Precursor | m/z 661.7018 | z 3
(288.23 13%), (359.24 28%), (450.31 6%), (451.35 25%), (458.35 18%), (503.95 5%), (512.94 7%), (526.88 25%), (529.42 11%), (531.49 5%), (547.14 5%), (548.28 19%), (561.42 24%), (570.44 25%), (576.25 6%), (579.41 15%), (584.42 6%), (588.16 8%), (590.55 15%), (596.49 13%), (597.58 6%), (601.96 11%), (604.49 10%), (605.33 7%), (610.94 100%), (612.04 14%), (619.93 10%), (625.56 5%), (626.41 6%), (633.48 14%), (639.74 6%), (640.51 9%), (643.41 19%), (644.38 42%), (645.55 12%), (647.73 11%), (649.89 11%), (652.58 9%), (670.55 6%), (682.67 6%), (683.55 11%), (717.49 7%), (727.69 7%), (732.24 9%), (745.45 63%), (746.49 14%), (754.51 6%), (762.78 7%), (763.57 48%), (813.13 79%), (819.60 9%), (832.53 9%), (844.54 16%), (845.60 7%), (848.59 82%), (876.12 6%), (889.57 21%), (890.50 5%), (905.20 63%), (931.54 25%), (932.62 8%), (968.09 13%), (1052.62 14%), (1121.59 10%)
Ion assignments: 288.23 [y2 +LR], 359.24 [y3 +A], 458.35 [y4 +V], 529.42 [y5 +A], 644.38 [y6 +D], 745.45 [y7 +T], 844.54 [y8 +V], 931.54 [y9 +S], 548.28 [y10^2 +Y], 576.25 [y11^2 +G], 604.49 [b2 +(+304.21)-LW], 717.49 [b3 +L], 832.53 [b4 +D], 889.57 [b5 +G], 1052.62 [b6 +Y], 570.44 [b7^2 +S], 619.93 [b8^2 +V], 670.55 [b9^2 +T], 763.57 [b11^2 +DA], 813.13 [b12^2 +V], 848.59 [b13^2 +A], 905.20 [b14^2 +L], 626.41 [y6-H2O], 1121.59 [b7-H2O], 561.42 [b7-H2O^2], 610.94 [b8-H2O^2], 754.51 [b11-H2O^2], 645.55 [y6 isotope], 746.49 [y7 isotope], 845.60 [y8 isotope], 890.50 [b5 isotope], 932.62 [y9 isotope]
Matches:
  (+304.21)-LWLDGYSVTDAVALR - confident
Mods: a TMTpro tag on the N-terminus | Precursor error: +1.9 ppm | Share of listed intensity explained: 71% | Backbone bonds with an ion: 13 of 14 | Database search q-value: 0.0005 | Observed mass: 1982.084 Da | Residues the ladder does not order: L1-W2

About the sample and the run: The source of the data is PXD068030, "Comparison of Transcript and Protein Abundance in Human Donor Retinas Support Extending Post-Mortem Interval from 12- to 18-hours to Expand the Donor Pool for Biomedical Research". Source organism: Homo sapiens. Sample details: material: retina (macular punch inferior to fovea); mixed in multiplex: post-mortem interval 12 h and 18 h, 7 donors; fraction: high pH fraction 30% acetonitrile. Enzyme used for proteolysis: trypsin. Recorded with CID fragmentation (instrument: Orbitrap Eclipse). Fragment tolerance: 0.5 m/z.